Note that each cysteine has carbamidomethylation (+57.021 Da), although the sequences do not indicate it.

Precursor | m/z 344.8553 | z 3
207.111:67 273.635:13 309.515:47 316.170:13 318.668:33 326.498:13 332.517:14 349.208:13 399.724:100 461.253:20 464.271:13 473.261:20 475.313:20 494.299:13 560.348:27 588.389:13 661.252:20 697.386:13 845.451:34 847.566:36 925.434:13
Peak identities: 399.724 (y7 2+); 207.111 (a2); 560.348 (y5); 473.261 (y8 2+); 349.208 (y6 2+); 697.386 (y6)
Interpretation: SFTHVSINK
Conf.: very strong, 98%
Modifications: none
Calculated monoisotopic mass: 1031.5400 Da
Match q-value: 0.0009
Protein: Leucine-rich glioma-inactivated protein 1 (Lgi1, Q9JIA1)
Taxon: Mus musculus
Stretches of unproven order: V5-K9

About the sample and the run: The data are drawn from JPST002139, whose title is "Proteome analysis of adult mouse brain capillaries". Species sampled: Mus musculus. Conditions of this sample: time: adult. The protease used was trypsin. Mass spectrometer: TripleTOF 5600.